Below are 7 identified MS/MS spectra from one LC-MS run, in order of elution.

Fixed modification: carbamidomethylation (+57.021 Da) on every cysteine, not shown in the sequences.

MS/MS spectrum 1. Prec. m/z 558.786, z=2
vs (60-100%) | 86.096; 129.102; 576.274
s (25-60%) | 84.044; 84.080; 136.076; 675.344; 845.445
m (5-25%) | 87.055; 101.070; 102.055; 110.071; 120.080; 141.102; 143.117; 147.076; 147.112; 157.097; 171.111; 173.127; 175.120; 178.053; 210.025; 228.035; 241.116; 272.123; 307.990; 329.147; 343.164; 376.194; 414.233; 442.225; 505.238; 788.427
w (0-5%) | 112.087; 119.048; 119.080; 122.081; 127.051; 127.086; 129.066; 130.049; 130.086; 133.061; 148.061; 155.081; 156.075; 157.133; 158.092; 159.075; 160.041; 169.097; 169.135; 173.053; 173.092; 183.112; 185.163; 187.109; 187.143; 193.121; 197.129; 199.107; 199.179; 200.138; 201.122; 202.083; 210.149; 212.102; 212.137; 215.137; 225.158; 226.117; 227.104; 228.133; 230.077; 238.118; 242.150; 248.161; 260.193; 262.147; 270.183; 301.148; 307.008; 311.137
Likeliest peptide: GDVGLVAENSR
Estimated probability: 0.99
Competing matches: none found
Chemical formula: C45H77N15O18 | Cleavages seen: 9 of 10 | Protein match: DNA ligase 1 (Lig1, P37913) | Residues: 375-385 | Taxon: Mus musculus | Order not shown by the fragments: G1-D2
Annotation: 86.10 immonium L/I | 576.27 y5 | 675.34 y6 | 845.45 y8 | 84.04 immonium E-H2O | 102.06 immonium E | 175.12 y1 | 505.24 y4 | 87.06 immonium N | 788.43 y7 | 329.15 b4 | 414.23 a5 | 376.19 y3 | 442.23 b5 | 272.12 b3 | 262.15 y2 | 311.14 b4-H2O | 112.09 immonium R-NH3 | 270.18 internal VGL | 173.05 b2 | 301.15 a4 | 158.09 y1-NH3

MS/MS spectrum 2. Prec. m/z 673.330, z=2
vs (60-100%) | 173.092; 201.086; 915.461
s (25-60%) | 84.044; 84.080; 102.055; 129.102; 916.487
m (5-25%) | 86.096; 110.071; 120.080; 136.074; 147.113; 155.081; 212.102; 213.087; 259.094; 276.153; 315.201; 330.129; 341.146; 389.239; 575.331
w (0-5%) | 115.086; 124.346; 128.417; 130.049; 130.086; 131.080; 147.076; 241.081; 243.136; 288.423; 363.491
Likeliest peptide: AEETPNESVLEK
Estimated probability: 0.99
Competing matches: none found
Chemical formula: C56H92N14O24 | Cleavages seen: 7 of 11 | Protein match: Nuclear autoantigenic sperm protein (Nasp, Q99MD9) | Residues: 476-487 | Taxon: Mus musculus | Order not shown by the fragments: A1-E2, P5-E7, S8-V9
Annotation: 201.09 b2 | 173.09 a2 | 915.46 y8 | 84.08 immonium K-NH3 | 102.06 immonium E | 84.04 immonium E-H2O | 129.10 y1-H2O | 86.10 immonium L/I | 330.13 b3 | 212.10 internal PN | 341.15 internal PNE | 575.33 y5 | 389.24 y3 | 259.09 internal EE | 276.15 y2 | 147.11 y1 | 241.08 internal EE-H2O | 130.09 y1-NH3

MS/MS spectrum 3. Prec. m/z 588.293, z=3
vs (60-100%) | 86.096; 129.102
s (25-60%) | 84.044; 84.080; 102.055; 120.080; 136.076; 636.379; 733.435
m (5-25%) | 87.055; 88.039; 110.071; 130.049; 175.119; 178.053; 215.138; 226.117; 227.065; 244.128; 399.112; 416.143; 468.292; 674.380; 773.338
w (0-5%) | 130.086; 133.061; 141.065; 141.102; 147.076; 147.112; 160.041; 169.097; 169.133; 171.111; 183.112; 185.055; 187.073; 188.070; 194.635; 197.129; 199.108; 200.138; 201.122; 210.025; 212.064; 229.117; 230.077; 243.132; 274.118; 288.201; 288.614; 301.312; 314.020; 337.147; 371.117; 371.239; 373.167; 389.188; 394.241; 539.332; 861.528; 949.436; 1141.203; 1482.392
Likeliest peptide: [+42.0106]-SDNGELEDKPPAPPVR
Estimated probability: 0.99
Competing matches: none found
Chemical formula: C75H119N21O28 | Cleavages seen: 9 of 15 | Protein match: Serine/threonine-protein kinase PAK 2 (Pak2, Q8CIN4) | Residues: 2-17 | Taxon: Mus musculus | Order not shown by the fragments: D2-G4, E5-D8, P14-V15
Annotation: 86.10 immonium L/I | 733.44 y7 | 84.08 immonium K-NH3 | 84.04 immonium E-H2O | 102.06 a1 | 636.38 y6 | 468.29 y4 | 88.04 immonium D | 130.05 b1 | 175.12 y1 | 227.07 b2-H2O | 87.06 immonium N | 244.13 internal DK | 215.14 internal EL-CO | 399.11 b4-NH3 | 416.14 b4 | 243.13 internal EL | 197.13 internal PV | 371.24 y3 | 230.08 internal DN | 539.33 y5 | 169.13 internal PV-CO | 187.07 internal GE | 141.10 internal PA-CO | 169.10 internal PA | 861.53 y8

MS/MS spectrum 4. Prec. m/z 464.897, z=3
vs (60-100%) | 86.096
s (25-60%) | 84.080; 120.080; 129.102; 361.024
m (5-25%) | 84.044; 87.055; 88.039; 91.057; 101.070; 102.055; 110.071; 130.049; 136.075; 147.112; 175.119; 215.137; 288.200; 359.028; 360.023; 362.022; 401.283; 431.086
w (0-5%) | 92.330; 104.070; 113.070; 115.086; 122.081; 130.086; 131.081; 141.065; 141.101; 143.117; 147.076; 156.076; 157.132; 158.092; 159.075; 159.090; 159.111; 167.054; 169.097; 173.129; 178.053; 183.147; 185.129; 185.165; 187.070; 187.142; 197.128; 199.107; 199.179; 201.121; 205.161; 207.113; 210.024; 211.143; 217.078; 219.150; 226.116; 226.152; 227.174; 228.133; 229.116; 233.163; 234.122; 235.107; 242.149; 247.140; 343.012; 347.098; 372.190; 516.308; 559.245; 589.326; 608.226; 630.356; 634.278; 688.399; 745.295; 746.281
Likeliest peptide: KQDFDENDILR
Estimated probability: 0.99
Competing matches: none found
Chemical formula: C59H93N17O22 | Cleavages seen: 7 of 10 | Protein match: Eukaryotic translation initiation factor 5B (Eif5b, Q05D44) | Residues: 50-60 | Taxon: Mus musculus | Order not shown by the fragments: K1-D3, F4-D5
Annotation: 86.10 immonium L/I | 84.08 immonium K-NH3 | 120.08 b2-H2O^2 | 84.04 immonium E-H2O | 102.06 immonium E | 175.12 y1 | 288.20 y2 | 87.06 immonium N | 88.04 immonium D | 101.07 immonium Q | 401.28 y3 | 516.31 y4 | 745.30 b6-H2O | 634.28 b5 | 158.09 y1-NH3 | 630.36 y5 | 746.28 b6-NH3 | 372.19 b3

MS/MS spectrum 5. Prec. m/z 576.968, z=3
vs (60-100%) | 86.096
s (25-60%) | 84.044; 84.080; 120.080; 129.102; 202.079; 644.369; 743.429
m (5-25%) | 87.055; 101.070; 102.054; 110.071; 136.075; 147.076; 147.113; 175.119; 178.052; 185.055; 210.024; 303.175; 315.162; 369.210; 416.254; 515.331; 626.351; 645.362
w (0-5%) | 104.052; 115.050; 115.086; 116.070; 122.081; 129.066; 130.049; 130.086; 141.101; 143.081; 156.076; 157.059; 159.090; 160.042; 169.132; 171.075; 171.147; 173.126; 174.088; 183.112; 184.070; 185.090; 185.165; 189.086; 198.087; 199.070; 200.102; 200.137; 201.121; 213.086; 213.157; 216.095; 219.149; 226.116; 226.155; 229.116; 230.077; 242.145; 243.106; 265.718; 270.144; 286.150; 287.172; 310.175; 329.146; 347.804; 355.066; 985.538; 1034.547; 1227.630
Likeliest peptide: SNLVDNTNQVEVLQR
Estimated probability: 0.99
Competing matches: none found
Chemical formula: C71H121N23O27 | Cleavages seen: 9 of 14 | Order not shown by the fragments: S1-N2, V4-T7, N8-Q9
Annotation: 86.10 immonium L/I | 644.37 y5 | 202.08 b2 | 84.04 immonium E-H2O | 743.43 y6 | 515.33 y4 | 315.16 b3 | 101.07 immonium Q | 87.06 immonium N | 102.05 immonium E | 416.25 y3 | 175.12 y1 | 185.06 b2-NH3 | 303.18 y2 | 626.35 y5-H2O | 216.10 internal NT | 201.12 internal VE-CO | 329.15 internal VDN | 985.54 y8 | 229.12 internal VE | 287.17 a3 | 185.17 internal LV-CO | 286.15 y2-NH3 | 174.09 a2 | 243.11 internal NQ | 198.09 internal NT-H2O | 230.08 internal DN | 213.16 internal LV | 184.07 b2-H2O

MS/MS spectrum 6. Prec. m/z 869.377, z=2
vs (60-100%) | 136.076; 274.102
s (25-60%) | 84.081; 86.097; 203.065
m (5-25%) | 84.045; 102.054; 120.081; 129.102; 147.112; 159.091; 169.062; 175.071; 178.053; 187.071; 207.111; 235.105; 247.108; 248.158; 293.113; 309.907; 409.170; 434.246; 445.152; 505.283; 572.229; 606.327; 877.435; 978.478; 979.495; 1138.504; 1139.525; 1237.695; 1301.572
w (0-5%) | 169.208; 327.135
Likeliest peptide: SDAYYCTGDVTAWTK
Estimated probability: 0.99
Competing matches: none found
Chemical formula: C76H108N18O27S | Cleavages seen: 11 of 14 | Protein match: Poly [ADP-ribose] polymerase 1 (Parp1, P11103) | Residues: 306-320 | Taxon: Mus musculus | Order not shown by the fragments: S1-D2, G8-V10
Annotation: 136.08 immonium Y | 274.10 b3 | 203.07 b2 | 84.08 immonium K-NH3 | 1138.50 y10 | 978.48 y9 | 129.10 y1-H2O | 877.44 y8 | 1301.57 y11 | 434.25 y3 | 248.16 y2 | 159.09 immonium W | 187.07 internal DA | 147.11 y1 | 606.33 y5 | 505.28 y4 | 207.11 internal AY-CO | 235.11 internal AY | 175.07 a2 | 327.14 internal YY

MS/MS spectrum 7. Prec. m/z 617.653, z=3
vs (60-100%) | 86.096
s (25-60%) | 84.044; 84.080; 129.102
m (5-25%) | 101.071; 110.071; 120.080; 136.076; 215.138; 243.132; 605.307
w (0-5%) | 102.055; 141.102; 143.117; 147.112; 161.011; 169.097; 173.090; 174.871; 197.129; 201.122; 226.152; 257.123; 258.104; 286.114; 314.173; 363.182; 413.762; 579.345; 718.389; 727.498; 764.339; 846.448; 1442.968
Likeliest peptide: LEAAYTDLQQILESEK
Estimated probability: 0.99
Competing matches: none found
Chemical formula: C81H131N19O30 | Cleavages seen: 8 of 15 | Protein match: Tubulin-specific chaperone A (Tbca, P48428) | Residues: 71-86 | Taxon: Mus musculus | Order not shown by the fragments: L1-E2, A4-D7, L8-Q9, L12-E13, S14-E15
Annotation: 86.10 immonium L/I | 84.08 immonium K-NH3 | 129.10 y1-H2O | 84.04 immonium E-H2O | 136.08 immonium Y | 101.07 immonium Q | 243.13 b2 | 215.14 a2 | 605.31 y5 | 102.06 immonium E | 363.18 y3 | 147.11 y1 | 718.39 y6 | 314.17 b3 | 764.34 b7 | 846.45 y7 | 257.12 internal QQ | 173.09 y3-H2O^2

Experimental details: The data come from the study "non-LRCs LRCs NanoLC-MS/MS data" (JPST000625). Material from Mus musculus was analysed. Proteome comparison of slowly dividing versus rapidly dividing embryonic neural progenitor cells from mouse lateral ganglionic eminence. H2B-GFP label retention after a single doxycycline pulse at E9.5 was used to sort CD133+CD24– progenitors at E17.5 into GFP++ (slowly dividing), GFP+ and GFP– (rapidly dividing) fractions. Sample details: material: neural progenitor cells (CD133+CD24–), lateral ganglionic eminence; genotype: Tet-on H2B-GFP transgenic; treatment: doxycycline pulse at E9.5; time: embryonic day 17.5. The proteins had been digested by trypsin. What were the spectra measured on? Q Exactive.